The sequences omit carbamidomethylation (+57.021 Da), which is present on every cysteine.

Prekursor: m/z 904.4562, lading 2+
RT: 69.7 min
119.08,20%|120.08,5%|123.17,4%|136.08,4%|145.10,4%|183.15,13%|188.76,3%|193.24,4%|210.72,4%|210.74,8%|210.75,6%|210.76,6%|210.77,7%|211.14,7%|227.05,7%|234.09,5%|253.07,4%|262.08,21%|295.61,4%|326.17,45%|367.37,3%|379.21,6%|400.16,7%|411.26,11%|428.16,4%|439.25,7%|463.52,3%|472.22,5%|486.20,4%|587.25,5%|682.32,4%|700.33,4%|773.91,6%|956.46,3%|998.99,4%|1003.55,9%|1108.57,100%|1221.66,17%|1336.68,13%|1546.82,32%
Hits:
#1 TCPLDIPQYELVGFR (fairly high, 90%)
PTMs: only the fixed ones
Elemental formula: C82H126N20O24S
Mass error: +0.2 ppm
Matched intensity: 71%
Marked peaks: 120.08 = immonium F; 136.08 = immonium Y; 183.15 = int PL-CO; 211.14 = int PL; 234.09 = a2; 262.08 = b2; 326.17 = int PLD; 379.21 = y3; 439.25 = int PLDI; 472.22 = b4; 486.20 = int CPLD; 587.25 = b5; 682.32 = b6-H2O; 700.33 = b6; 773.91 = y13^2; 1108.57 = y9; 1221.66 = y10; 1336.68 = y11; 1546.82 = y13

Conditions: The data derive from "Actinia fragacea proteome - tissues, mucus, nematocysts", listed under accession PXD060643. The biological material was derived from Actinia fragacea. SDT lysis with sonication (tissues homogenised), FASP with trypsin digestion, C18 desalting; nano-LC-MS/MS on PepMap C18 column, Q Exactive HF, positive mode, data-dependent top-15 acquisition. Sample conditions: extract: SDT buffer protein extract, trypsin digest. The protease here was trypsin. For these measurements the instrument was Q Exactive HF and fragmentation was done by HCD.